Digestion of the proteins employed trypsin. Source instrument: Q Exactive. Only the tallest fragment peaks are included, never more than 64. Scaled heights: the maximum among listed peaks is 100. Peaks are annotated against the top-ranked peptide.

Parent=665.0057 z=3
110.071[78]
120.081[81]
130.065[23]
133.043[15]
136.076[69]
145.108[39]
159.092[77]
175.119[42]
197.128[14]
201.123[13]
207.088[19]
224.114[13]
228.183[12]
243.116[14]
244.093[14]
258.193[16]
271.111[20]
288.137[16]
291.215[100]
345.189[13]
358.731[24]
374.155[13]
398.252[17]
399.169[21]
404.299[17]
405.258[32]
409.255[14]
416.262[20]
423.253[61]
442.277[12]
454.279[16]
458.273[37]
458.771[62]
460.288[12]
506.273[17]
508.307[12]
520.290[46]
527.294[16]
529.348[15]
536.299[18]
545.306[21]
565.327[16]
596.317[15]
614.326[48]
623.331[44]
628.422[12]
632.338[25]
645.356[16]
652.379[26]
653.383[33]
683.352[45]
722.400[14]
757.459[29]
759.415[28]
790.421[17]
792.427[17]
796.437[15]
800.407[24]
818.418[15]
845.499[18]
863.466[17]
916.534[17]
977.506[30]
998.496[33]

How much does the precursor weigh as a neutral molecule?
It comes to 1991.995 Da, via (m/z − 1.00728) × 3.

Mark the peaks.
* 120.08 = F immonium
* 133.04 = C(cam) immonium
* 136.08 = Y immonium
* 145.11 = whole tag
* 291.22 = y1
* 405.26 = b2
* 520.29 = b3
* 536.30 = y3
* 623.33 = y4
* 683.35 = b4
* 722.40 = y5
* 796.44 = b5
* 977.51 = y7-H2O
* 998.50 = b7

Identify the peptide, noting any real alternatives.
[+144.1021]-FLDYLSDLC[+57.0215]VSMNK[+144.1021]
Match probability: 0.99
Next best: none found

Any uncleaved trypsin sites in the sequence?
No missed sites.

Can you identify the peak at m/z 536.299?
m/z 536.299 is labelled y3, which refers to the last 3 residues (MNK), charge 1+.